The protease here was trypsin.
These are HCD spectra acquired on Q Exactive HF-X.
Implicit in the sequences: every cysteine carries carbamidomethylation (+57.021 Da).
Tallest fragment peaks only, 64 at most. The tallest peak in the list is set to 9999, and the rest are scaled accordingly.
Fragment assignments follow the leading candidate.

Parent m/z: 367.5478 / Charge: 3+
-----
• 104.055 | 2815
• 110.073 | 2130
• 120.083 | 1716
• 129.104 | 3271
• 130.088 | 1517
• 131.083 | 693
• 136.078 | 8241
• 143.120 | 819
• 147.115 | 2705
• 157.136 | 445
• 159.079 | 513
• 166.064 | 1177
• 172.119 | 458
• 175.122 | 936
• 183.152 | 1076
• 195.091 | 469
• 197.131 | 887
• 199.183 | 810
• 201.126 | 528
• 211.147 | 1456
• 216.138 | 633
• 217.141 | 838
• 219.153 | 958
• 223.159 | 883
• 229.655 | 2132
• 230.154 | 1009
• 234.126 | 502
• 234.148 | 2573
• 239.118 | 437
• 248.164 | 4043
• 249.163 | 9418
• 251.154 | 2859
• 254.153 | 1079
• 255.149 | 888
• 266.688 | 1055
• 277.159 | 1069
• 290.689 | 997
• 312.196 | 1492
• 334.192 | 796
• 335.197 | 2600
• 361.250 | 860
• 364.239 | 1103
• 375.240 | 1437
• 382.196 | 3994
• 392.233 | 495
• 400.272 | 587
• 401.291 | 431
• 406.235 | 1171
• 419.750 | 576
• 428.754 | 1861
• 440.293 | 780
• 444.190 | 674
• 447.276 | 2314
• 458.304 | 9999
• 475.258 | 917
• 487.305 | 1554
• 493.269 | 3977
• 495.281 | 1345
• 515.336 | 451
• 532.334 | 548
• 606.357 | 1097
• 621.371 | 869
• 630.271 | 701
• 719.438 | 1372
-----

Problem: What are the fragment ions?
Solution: y1 +K 147.12; y2 +S 234.15; y3 +T 335.20; y4 +A 406.24; y5 +S 493.27; y6 +I 606.36; y7 +L 719.44; y8^2+ +H 428.75; b3 +MIH 382.20; b4 +L 495.28; y1-18 129.10; y1-17 130.09; y2-18 216.14; y5-18 475.26; y8-18^2+ 419.75; a2 217.14; IHL internal 364.24; Imm-M 104.06; Imm-H 110.07

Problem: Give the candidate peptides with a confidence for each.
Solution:
1. MIHLISATSK [firm, 99%]

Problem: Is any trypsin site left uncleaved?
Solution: None present.

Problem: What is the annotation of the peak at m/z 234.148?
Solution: For m/z 234.148, the assignment is y2: the last 2 residues (SK), charge 1+.